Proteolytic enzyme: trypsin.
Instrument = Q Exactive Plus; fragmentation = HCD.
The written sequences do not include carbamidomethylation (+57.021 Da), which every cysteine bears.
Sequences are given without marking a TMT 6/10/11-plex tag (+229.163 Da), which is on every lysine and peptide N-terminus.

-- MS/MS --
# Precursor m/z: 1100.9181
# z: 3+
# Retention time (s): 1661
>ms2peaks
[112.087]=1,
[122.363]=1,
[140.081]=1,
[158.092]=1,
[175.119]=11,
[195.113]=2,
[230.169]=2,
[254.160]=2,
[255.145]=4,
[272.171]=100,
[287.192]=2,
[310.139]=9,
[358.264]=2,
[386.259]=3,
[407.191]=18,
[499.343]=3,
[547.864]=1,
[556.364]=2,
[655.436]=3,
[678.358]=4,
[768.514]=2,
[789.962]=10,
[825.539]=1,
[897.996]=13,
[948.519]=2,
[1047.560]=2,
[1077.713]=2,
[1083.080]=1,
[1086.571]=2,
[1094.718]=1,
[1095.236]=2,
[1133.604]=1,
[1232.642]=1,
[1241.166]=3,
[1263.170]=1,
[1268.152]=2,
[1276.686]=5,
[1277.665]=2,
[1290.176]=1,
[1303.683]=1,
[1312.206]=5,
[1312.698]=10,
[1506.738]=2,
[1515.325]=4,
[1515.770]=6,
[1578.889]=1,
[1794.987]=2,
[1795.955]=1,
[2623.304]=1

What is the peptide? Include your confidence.
1. GVLGVLGLRPGGGTDTDTPTATTNAAPPPDPR (prob. 0.99)

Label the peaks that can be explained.
y2 272.171, internal-PPPD 407.191, b17++ 897.996, y1 175.119, b26++ isotope 1312.698, b15++ 789.962, internal-PPD 310.139, b26++ 1312.206, b25++ 1276.686, y2-NH3 255.145, y6 678.358, b2 386.259, b24++ 1241.166, b5 655.436, b3 499.343, y2-H2O 254.160, internal-PP 195.113, a2 358.264, y15 1506.738, whole tag 230.169, b6 768.514, b1 287.192, b4 556.364, b17 1794.987, b18++ 948.519, b9-NH3 1077.713, b25-NH3++ 1268.152, b20++ 1047.560, p-NH3+++ 1095.236, b24-NH3++ 1232.642, b9++ 547.864, y1-NH3 158.092, b26-NH3++ 1303.683, b7 825.539, b15 1578.889, b22++ 1133.604, b21++ 1083.080, immonium R-NH3 112.087, b9 1094.718

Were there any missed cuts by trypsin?
Zero missed sites.